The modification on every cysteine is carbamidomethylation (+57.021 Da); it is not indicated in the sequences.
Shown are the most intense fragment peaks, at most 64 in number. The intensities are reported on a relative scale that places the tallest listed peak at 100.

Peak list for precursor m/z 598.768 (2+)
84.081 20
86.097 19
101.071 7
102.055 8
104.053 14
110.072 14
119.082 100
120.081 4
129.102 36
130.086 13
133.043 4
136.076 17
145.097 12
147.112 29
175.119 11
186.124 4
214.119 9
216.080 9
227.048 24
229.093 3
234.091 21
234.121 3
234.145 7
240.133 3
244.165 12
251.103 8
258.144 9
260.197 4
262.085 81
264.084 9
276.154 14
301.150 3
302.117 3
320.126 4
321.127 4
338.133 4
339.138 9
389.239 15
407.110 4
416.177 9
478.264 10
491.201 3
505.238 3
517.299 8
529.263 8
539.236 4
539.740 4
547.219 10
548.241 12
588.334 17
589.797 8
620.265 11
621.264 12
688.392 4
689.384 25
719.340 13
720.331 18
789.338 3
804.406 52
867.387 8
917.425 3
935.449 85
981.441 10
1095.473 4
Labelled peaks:
147.11	y1 +K
276.15	y2 +E
389.24	y3 +I
517.30	y4 +Q
588.33	y5 +A
689.38	y6 +T
804.41	y7 +D
935.45	y8 +M
1095.47	y9 +C
548.24	y9++
262.09	b2 +TC
129.10	y1-H2O
130.09	y1-NH3
258.14	y2-H2O
539.24	y9-H2O++
234.09	a2
301.15	int TAQ
416.18	int DTAQ
84.08	Imm-K-NH3
86.10	Imm-L/I
101.07	Imm-Q
102.06	Imm-E
104.05	Imm-M
133.04	Imm-C(cam)
539.74	y9-H2O++ M+1
Likeliest peptide: TCMDTAQIEK
Match confidence: confident, 99%
Modifications: only the fixed ones | Molecular formula: C47H81N13O19S2 | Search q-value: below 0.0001 | Protein match: Membrane metallo-endopeptidase-like 1 (A0A7M7H6E2) | Protein positions: 155-164

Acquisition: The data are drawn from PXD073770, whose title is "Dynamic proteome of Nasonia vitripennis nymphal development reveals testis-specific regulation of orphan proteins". The sample derives from Nasonia vitripennis. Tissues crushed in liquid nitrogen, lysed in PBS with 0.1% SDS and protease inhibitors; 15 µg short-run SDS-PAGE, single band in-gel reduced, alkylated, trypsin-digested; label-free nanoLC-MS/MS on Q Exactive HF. Protease: trypsin. Spectrometer: Q Exactive HF.